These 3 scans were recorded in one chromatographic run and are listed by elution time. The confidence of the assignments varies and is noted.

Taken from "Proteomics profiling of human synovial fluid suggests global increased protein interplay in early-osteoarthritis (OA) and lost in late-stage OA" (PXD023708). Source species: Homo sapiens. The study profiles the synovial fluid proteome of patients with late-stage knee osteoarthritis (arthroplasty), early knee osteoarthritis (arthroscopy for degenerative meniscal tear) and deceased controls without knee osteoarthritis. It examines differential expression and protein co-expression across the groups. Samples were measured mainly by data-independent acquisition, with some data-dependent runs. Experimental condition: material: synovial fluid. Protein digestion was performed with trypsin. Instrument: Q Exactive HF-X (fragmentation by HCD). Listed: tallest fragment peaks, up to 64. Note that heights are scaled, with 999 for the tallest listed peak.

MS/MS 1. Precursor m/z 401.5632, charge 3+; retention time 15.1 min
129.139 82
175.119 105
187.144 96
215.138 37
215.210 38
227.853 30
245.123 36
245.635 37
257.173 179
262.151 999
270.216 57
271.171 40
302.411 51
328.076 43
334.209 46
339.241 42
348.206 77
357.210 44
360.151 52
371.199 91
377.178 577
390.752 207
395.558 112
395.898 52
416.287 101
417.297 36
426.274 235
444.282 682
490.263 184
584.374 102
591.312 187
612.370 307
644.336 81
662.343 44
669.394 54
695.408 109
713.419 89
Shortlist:
* LQITKEEVSR: outside chance, 25%
Assignments: 175.119 y1; 245.123 y2-NH3; 245.635 y4++; 262.151 y2; 348.206 b6-H2O++; 357.210 b6++; 395.558 parent-H2O+++; 490.263 y4; 584.374 b5; 695.408 b6-H2O; 713.419 b6

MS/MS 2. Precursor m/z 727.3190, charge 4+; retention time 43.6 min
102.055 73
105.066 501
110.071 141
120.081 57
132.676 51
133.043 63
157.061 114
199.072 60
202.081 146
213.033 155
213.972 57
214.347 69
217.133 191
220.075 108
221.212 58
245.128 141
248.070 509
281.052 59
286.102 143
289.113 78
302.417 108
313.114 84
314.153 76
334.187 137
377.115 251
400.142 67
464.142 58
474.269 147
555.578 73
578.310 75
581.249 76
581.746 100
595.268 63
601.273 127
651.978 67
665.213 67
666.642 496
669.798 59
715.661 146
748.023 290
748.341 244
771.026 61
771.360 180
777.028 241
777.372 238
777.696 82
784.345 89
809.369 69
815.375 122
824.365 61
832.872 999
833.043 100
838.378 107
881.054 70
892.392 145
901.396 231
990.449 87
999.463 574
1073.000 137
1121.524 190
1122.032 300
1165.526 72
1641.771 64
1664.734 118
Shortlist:
* SC(cam)ESNSPFPVHPGTAEC(cam)C(cam)TK(cam)EGLER: uncertain, 60%
* SC(cam)ESNSPFPVHPGTAEC(cam)C(cam)TKE(cam)GLER: outside chance, 5%
* SC(cam)ESNSPFPVHPGTAE(cam)C(cam)C(cam)TKEGLER: outside chance, 5%
These differ only in where the modification sits.
Assignments (top candidate): 102.055 imm. E; 110.071 imm. H; 120.081 imm. F; 133.043 imm. C(cam); 202.081 internal SN; 217.133 internal PF-CO; 220.075 a2; 245.128 internal PF; 248.070 b2; 289.113 internal SNS; 334.187 internal PVH; 377.115 b3; 464.142 b4; 474.269 y4; 555.578 y14+++; 578.310 internal PFPVH; 601.273 y15+++; 665.213 b6; 666.642 y17+++; 669.798 y10++; 715.661 y18+++; 748.023 y19+++; 777.028 y20+++; 784.345 y13++; 824.365 y14-NH3++; 832.872 y14++; 892.392 y15-H2O++; 901.396 y15++; 990.449 y17-H2O++; 999.463 y17++; 1073.000 y18++; 1121.524 y19++; 1122.032 y19++ 13C; 1664.734 y14

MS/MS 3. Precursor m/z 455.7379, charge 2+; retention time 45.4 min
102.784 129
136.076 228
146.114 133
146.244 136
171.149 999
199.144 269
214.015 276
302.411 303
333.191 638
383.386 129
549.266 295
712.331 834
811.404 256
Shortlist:
* VVYTDWK: secure, 98%
From protein: Alpha-1-acid glycoprotein 1 (ORM1, P02763) | Position in protein: 173-179 | Organism: Homo sapiens
Assignments: 136.076 imm. Y; 171.149 a2; 199.144 b2; 333.191 y2; 549.266 y4; 712.331 y5; 811.404 y6